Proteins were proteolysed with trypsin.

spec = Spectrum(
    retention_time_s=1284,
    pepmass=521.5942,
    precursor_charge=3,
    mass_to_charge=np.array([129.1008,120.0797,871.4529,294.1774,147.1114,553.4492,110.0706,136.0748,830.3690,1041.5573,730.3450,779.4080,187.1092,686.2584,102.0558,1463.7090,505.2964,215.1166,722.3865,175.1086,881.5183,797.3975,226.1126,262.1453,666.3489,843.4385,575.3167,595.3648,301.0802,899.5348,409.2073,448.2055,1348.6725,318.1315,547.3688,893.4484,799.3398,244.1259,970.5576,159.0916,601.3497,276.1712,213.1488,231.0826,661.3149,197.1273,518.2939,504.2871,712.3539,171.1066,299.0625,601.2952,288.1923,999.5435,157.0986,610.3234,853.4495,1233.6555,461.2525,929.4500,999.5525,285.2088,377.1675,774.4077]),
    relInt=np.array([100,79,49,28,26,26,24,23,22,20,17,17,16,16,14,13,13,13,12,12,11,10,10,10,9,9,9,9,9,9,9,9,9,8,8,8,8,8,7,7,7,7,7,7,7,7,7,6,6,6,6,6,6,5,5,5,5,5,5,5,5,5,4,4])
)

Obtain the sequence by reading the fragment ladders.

Precursor record: m/z 521.5942 | charge 3+ | neutral mass 1561.761 Da.

y series | from C-terminus | start H2O + H+ (19.018):
y1 147.1114: +128.0936 = K
y3 377.1675: +230.0561 = maybe D + D
y4 448.2055: +71.0380 = A
y6 661.3149: +213.1094 = a gap that may be G + R, or N + V (this step gives no order)
y7 774.4077: +113.0928 = L/I
y8 871.4529: +97.0452 = P
y9 999.5435: +128.0906 = K
y11 1233.6555: +234.1120 = a gap that may be A + Y, or F + S, or H + P (this step gives no order)
y12 1348.6725: +115.0170 = D
y13 1463.7090: +115.0365 = D
Beyond the last y ion, up to the whole peptide (MH+): 99.06 = V

Reading, N- to C-terminus: VDD[234.1120]KPL[213.1094]A[230.0561]K (unresolved stretches are given as masses). L is written for L/I.

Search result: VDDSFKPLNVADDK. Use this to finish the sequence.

234.1120 = SF (calculated 234.100)
213.1094 = NV (calculated 213.111)
230.0561 = DD (calculated 230.054)
Peptide mass: 1561.762 Da (calculated).

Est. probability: 99%
Matched peaks: y1-H2O = 129.1008, imm(F) = 120.0797, y8 = 871.4529, y1 = 147.1114, a2 = 187.1092, y13 = 1463.7090, y4 = 448.2055, y12 = 1348.6725, y2-H2O = 244.1259, y6 = 661.3149, y9 = 999.5435, PLNVAD internal = 610.3234, y8-H2O = 853.4495, y11 = 1233.6555, y3 = 377.1675, y7 = 774.4077